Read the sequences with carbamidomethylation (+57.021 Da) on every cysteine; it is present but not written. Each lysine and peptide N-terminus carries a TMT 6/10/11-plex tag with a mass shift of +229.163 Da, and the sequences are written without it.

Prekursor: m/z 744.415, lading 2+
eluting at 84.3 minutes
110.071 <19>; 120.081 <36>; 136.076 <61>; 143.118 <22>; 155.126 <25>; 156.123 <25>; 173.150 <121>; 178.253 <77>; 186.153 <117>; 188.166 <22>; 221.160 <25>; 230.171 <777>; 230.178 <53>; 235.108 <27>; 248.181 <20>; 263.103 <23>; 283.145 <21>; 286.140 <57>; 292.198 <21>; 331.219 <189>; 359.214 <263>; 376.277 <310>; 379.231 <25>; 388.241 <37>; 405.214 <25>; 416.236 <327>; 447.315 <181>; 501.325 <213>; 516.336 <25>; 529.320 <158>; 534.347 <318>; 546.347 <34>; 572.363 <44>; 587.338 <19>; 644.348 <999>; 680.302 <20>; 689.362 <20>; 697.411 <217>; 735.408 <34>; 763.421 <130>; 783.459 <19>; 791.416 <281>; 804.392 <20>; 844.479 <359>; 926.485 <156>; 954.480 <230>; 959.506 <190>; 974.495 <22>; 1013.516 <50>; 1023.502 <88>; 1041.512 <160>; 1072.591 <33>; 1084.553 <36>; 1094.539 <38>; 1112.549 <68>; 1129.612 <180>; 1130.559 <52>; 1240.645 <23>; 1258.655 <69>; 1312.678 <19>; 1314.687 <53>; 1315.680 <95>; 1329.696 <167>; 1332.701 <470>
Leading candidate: EGIDFYSAK
Match confidence: secure
Close rivals: -
PTMs: only the fixed ones | Chemical formula: C63[13C]8H108N12[15N]2O20 | Theoretical neutral mass: 1486.8073 Da | Explained intensity: 78% | Bonds covered: 8 of 8 | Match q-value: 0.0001 | From protein: Nitrate reductase (napA, B8G227) | Organism: Desulfitobacterium hafniense | Precursor neutral mass: 1486.815 Da | Stretches of unproven order: none
Peak assignments: 644.348 -> b4 | 230.171 -> tag ion | 844.479 -> y5 | 416.236 -> b2 | 534.347 -> y3 | 376.277 -> y1 | 791.416 -> b5 | 359.214 -> b1 | 954.480 -> b6 | 697.411 -> y4 | 501.325 -> a3 | 959.506 -> y6 | 331.219 -> a1 | 447.315 -> y2 | 1129.612 -> y8 | 1041.512 -> b7 | 529.320 -> b3 | 926.485 -> a6 | 763.421 -> a5 | 1023.502 -> b7-H2O | 1112.549 -> b8 | 136.076 -> imm. Y | 286.140 -> int. GID | 1013.516 -> a7 | 1094.539 -> b8-H2O | 388.241 -> a2 | 120.081 -> imm. F | 1084.553 -> a8 | 735.408 -> precursor-H2O^2 | 1072.591 -> y7 | 235.108 -> int. DF-CO | 516.336 -> y3-H2O | 263.103 -> int. DF

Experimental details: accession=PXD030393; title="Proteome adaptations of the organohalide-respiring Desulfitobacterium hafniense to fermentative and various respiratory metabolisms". Taxon: Desulfitobacterium hafniense DCB-2. Recorded for this sample: strain: DCB-2; material: cells; extract: OFF-Gel peptide fraction; fraction: 01. Digest: trypsin. MS2 spectra: HCD, acquired on Orbitrap Fusion Lumos.